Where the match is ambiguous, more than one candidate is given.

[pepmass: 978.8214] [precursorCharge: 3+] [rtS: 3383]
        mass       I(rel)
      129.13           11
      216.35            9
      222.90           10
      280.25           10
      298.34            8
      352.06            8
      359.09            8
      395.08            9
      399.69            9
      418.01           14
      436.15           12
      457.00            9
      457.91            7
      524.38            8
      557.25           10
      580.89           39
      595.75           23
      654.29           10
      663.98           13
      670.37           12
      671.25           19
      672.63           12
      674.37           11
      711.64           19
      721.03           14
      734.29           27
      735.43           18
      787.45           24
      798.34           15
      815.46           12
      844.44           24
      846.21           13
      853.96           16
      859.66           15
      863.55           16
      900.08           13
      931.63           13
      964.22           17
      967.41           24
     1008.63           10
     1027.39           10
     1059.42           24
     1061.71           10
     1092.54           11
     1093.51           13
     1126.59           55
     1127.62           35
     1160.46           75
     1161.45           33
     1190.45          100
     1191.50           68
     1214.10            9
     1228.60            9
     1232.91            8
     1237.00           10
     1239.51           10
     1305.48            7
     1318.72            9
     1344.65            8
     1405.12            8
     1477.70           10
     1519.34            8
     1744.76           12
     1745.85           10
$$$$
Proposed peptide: RNSQTSLGSQTPSLSSLPETEPLTTM[Oxidation]R - 99%
PTMs: oxidation on M26
Precursor mass error: +0.8 ppm
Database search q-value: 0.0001
Organism: Xenopus laevis
Residues whose order the peaks leave open: R1-S6, L7-G8, S9-Q10, P12-S13, S15-L17, P22-L23, T24-R27
Fragment matches:
m/z 129.13: a1
m/z 524.38: y4
m/z 580.89: b11++
m/z 595.75: y10++
m/z 663.98: b13-H2O++
m/z 672.63: b13++
m/z 674.37: b6
m/z 734.29: y6
m/z 844.44: b8
m/z 863.55: y7
m/z 964.22: y8
m/z 1027.39: b20-H2O++
m/z 1059.42: b10
m/z 1093.51: y9
m/z 1160.46: b11
m/z 1161.45: b11 M+1
m/z 1190.45: y10
m/z 1191.50: y10 M+1
m/z 1239.51: b12-H2O
m/z 1344.65: b13
m/z 1477.70: y13
m/z 1744.76: b17
m/z 1745.85: b17 M+1

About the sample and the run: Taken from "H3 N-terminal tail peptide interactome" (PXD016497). The sample was taken from Xenopus laevis. Sample conditions: material: egg extract; extract: biotinylated H3.3 N-terminal tail peptide pull-down, streptavidin beads. Digested with trypsin. Instrument: Orbitrap Fusion; fragmentation: HCD. Expect fragment mass errors of up to 0.5 m/z.